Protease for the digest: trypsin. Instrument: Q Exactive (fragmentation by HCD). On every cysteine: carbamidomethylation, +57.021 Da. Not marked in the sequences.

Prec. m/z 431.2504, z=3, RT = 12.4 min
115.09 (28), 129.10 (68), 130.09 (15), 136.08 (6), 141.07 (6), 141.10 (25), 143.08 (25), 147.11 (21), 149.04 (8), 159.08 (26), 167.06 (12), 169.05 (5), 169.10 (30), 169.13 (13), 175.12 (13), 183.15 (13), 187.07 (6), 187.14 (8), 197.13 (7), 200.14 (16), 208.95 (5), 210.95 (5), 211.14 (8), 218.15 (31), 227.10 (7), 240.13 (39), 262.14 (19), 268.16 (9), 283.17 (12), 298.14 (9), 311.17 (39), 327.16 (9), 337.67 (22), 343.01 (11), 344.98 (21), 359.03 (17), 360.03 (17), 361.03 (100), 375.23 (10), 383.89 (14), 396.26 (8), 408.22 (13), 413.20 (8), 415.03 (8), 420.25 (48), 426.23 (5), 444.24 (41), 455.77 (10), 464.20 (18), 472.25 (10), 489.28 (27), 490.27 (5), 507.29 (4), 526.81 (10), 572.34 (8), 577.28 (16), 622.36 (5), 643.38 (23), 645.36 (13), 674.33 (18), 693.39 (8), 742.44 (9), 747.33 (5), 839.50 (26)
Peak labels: a2 at 115.09, y1-H2O at 129.10, y1-NH3 at 130.09, b2 at 143.08, y1 at 147.11, y2-H2O at 200.14, y2 at 218.15, b3 at 240.13, int. APV at 268.16, a4 at 283.17, int. PEA at 298.14, b4 at 311.17, y12^3 at 383.89, int. PVAK at 396.26, int. PAAAP at 408.22, y8^2 at 420.25, y4-H2O at 426.23, y4 at 444.24, y9^2 at 455.77, int. PAAAPV at 507.29, y11^2 at 526.81, y5 at 572.34, int. PVAKPE at 622.36, y6 at 643.38, y7 at 742.44, y8 at 839.50
Call: AAPAAAPVAKPEAK 99%
Elemental formula: C58H98N16O17; Matched intensity: 49%; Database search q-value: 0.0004; Neutral mass: 1290.729 Da; Order not shown by the fragments: P11-E12